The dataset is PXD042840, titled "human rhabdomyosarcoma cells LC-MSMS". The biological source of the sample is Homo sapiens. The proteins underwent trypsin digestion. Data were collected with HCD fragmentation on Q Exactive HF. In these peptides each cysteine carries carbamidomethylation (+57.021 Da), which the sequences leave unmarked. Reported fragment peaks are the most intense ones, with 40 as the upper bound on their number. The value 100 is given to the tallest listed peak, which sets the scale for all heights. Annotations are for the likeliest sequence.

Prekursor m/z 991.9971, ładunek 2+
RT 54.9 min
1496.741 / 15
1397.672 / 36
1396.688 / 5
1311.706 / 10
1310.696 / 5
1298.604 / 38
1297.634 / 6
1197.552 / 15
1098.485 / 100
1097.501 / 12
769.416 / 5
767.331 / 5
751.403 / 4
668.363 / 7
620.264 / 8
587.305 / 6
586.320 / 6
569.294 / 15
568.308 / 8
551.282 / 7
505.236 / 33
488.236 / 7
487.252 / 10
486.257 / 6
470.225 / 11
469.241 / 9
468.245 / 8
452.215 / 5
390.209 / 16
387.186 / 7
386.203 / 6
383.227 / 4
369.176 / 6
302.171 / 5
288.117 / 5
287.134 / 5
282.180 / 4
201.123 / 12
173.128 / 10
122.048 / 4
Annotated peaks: 390.21 y3 +SQR, 505.24 y4 +D, 620.26 y5 +N[Deamidated], 767.33 y6 +F, 1098.49 y9 +PAY, 1197.55 y10 +V, 1298.60 y11 +T, 1397.67 y12 +V, 1496.74 y13 +V, 201.12 b2 +TV, 302.17 b3 +T, 487.25 b5 +NA, 586.32 b6 +V, 469.24 b5-H2O, 470.23 b5-NH3, 568.31 b6-H2O, 569.29 b6-NH3, 668.36 b7-NH3, 769.42 b8-NH3, 173.13 a2, 287.13 int TNA, 386.20 int VTNA
Best candidate: TVTNAVVTVPAYFN[Deamidated]DSQR (prob. 99%)
Mods: deamidation on N14 | Molecular formula: C87H135N23O30 | Calculated mass: 1981.9745 Da | Error: +2.6 ppm | Matched intensity: 77% | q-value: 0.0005 | Source protein: Heat shock cognate 71 kDa protein (HSPA8, P11142) | Taxon: Homo sapiens | Stretches of unproven order: T1-V2, N4-A5, P10-Y12, S16-R18